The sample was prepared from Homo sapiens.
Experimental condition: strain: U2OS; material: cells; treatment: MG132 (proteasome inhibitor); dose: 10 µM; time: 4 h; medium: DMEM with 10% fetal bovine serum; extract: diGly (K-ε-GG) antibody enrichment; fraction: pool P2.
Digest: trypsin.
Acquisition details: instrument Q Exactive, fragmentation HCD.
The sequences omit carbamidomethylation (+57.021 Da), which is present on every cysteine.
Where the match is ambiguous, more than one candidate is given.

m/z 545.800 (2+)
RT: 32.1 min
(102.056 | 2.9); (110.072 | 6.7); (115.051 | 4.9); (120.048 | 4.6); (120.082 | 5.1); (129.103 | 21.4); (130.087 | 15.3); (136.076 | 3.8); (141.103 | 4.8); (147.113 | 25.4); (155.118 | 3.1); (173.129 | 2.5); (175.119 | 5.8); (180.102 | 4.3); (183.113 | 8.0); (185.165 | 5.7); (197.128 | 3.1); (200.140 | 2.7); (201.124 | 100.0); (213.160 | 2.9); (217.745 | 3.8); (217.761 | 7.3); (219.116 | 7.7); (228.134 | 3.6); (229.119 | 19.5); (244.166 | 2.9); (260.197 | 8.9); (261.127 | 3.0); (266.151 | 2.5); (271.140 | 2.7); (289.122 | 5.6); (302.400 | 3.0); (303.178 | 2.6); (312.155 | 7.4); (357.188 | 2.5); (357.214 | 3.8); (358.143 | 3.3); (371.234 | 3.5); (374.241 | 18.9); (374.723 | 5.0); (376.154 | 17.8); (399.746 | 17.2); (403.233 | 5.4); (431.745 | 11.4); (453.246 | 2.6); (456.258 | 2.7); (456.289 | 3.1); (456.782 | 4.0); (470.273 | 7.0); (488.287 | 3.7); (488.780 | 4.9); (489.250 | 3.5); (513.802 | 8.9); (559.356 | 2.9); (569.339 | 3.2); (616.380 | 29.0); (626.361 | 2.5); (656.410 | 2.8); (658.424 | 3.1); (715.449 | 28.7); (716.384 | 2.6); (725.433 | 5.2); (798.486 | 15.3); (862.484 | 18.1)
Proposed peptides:
* DLM[Oxidation]VK[GG]NIK 99%
PTMs: oxidation on M3 and a diglycine remnant of ubiquitin on K5
Intensity explained: 73%
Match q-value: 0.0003
Protein match: Polyglutamylase complex subunit TTLL1 (TTLL1, O95922)
Order not fixed by the main ion series: none
Matched peaks:
* 147.113 = y1 +K
* 260.197 = y2 +I
* 374.241 = y3 +N
* 616.380 = y4 +K[GG]
* 715.449 = y5 +V
* 862.484 = y6 +M[Oxidation]
* 431.745 = y6++
* 488.287 = y7++ +L
* 229.119 = b2 +DL
* 376.154 = b3 +M[Oxidation]
* 129.103 = y1-H2O
* 130.087 = y1-NH3
* 357.214 = y3-NH3
* 798.486 = y6-CH4SO
* 399.746 = y6-CH4SO++
* 456.289 = y7-CH4SO++
* 312.155 = b3-CH4SO
* 358.143 = b3-H2O
* 201.124 = a2
* 513.802 = prec-CH4SO++
* 200.140 = int. NI-CO
* 228.134 = int. NI
* 261.127 = int. LM[Oxidation]
* 357.188 = int. K[GG]N
* 456.258 = int. VK[GG]N
* 470.273 = int. K[GG]NI
* 489.250 = int. M[Oxidation]VK[GG]
* 569.339 = int. VK[GG]NI